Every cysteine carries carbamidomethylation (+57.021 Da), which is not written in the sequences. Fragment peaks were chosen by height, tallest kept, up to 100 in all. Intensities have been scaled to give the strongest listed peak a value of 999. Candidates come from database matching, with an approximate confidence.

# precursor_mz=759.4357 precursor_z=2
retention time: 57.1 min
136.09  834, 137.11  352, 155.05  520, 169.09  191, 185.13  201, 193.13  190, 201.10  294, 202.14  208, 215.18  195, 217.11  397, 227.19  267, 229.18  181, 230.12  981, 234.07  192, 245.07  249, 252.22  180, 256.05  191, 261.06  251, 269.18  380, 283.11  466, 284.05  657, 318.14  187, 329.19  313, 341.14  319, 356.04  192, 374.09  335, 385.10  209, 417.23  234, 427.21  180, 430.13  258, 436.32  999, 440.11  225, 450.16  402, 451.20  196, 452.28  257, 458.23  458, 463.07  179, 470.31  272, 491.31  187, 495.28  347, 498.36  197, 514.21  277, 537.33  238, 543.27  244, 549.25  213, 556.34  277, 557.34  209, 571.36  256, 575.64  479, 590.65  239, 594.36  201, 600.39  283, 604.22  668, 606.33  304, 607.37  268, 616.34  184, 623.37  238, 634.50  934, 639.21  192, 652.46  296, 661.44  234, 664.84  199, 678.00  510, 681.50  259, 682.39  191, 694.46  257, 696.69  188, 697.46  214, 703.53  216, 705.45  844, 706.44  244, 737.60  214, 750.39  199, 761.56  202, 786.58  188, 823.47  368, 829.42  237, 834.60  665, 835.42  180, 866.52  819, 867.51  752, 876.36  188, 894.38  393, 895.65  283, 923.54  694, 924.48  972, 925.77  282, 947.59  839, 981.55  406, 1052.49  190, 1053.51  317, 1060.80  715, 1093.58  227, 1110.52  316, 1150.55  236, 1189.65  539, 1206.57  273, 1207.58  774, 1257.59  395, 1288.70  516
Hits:
#1 TQVELLEAPTPALK[Label:13C(6)15N(2)] (0.99)
PTMs: a heavy SILAC label on K14
Monoisotopic mass: 1516.8592 Da
Precursor error: -1.6 ppm
Bonds covered: 10 of 13
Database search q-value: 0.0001
Order not fixed by the main ion series: T1-Q2, P11-L13
Assignments:
155.05: y(1)+
230.12: b(2)+
329.19: b(3)+
436.32: y(4)+
458.23: b(4)+
537.33: y(5)+
543.27: a(5)+
571.36: b(5)+
634.50: y(6)+
705.45: y(7)+
706.44: y(7)+ 13C
750.39: precursor-H2O++
834.60: y(8)+
835.42: y(8)+ 13C
866.52: b(8)-H2O+
947.59: y(9)+
981.55: b(9)+
1060.80: y(10)+
1189.65: y(11)+
1288.70: y(12)+

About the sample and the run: Sample from Homo sapiens. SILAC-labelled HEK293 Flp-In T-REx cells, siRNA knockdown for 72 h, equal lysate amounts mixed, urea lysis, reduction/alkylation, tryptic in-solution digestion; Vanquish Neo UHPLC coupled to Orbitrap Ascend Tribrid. Sample details: strain: HEK293 Flp-In T-REx; material: whole cell lysate; medium: SILAC DMEM high glucose with 10% dialyzed FBS; time: 72 h after siRNA transfection; silac mix: TRABD siRNA versus non-targeting siRNA. The peptides result from digestion with trypsin. Instrument and fragmentation method: Orbitrap Ascend, HCD. Low-resolution MS/MS; allow 0.5 m/z on fragment masses.